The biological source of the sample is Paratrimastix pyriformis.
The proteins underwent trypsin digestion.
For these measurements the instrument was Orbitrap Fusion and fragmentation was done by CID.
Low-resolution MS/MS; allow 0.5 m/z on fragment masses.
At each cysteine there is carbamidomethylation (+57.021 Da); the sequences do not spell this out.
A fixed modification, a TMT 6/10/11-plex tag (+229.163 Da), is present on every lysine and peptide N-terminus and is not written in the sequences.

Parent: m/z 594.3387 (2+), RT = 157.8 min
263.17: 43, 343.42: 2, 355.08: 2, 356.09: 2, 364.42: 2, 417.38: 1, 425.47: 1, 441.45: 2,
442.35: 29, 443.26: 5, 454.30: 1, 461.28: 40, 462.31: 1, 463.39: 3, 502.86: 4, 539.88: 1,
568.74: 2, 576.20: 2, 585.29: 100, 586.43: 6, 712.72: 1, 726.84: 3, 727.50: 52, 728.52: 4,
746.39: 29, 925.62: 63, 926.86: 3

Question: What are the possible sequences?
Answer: LVPGMPTPF
Probability correct: 0.99

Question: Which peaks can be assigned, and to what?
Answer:
263.17	y2
442.35	b2
461.28	y4
462.31	y4 isotope
585.29	precursor-H2O++
727.50	b5
746.39	y7
925.62	b7

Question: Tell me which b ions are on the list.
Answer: b2, b5 and b7.

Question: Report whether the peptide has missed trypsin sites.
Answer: No, none.

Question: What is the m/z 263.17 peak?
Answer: At m/z 263.17 the ion is y2, which denotes the last 2 residues (PF), charge 1+.

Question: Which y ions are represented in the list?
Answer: y2, y4 and y7.